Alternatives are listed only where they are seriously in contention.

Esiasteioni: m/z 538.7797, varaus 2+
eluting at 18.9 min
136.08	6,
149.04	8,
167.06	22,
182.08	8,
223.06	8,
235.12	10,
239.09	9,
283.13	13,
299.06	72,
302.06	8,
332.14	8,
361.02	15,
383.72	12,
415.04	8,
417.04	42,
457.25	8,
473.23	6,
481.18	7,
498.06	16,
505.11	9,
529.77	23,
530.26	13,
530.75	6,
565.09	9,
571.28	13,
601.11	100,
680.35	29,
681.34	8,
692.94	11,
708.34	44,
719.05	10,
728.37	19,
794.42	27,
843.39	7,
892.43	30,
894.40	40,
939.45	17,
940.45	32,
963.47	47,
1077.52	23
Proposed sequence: IANTRTHTY (prob. 98%)
PTMs: none
Calculated monoisotopic mass: 1075.5411 Da
Share of listed intensity explained: 22%
Bonds covered: 4 of 8
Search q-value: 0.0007
Species: Homo sapiens
Observed mass: 1075.545 Da
Ion assignments:
m/z 963.47: y8
m/z 892.43: y7
m/z 794.42: b7
m/z 529.77: precursor-H2O^2+
m/z 530.26: precursor-NH3^2+
m/z 283.13: y2
m/z 182.08: y1
m/z 473.23: y8-H2O^2+
m/z 136.08: imm Y

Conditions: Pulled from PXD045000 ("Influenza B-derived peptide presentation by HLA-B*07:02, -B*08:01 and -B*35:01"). Sampled organism(s): Homo sapiens. Conditions of this sample: strain: C1R.B*35:01; material: B-lymphoblastoid cells; genotype: transfected with HLA-B*35:01; treatment: uninfected; extract: HLA class I peptides immunopurified with W6/32 antibody; fraction: pool 6. There was no protease digestion in this experiment. The mass spectrometer was Q Exactive.